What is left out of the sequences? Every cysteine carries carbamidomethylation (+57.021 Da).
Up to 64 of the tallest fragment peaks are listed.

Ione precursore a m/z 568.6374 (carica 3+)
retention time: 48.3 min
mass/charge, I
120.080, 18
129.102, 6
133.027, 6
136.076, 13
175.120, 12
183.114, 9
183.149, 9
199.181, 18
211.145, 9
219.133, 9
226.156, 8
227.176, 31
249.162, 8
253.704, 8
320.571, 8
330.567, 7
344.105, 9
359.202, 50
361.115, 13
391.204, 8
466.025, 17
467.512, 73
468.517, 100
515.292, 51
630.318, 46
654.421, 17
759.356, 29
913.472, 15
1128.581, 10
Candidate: LLIYGASNLEDGVPSR - 0.90
Modifications: none | Formula: C75H122N20O25 | Error: +0.8 ppm | Explained intensity: 40% | Bond coverage: 6 of 15 | Measured neutral mass: 1702.890 Da
Marked peaks: Y immonium (136.08); y(1) (175.12); a(2) (199.18); b(2) (227.18); y(3) (359.20); y(5) (515.29); y(6) (630.32); y(7) (759.36)

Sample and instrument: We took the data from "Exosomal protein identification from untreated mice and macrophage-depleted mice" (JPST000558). Sample from Mus musculus. The sample: material: plasma-derived exosomes; treatment: macrophage depletion. The protease here was trypsin. Spectra were acquired on Q Exactive.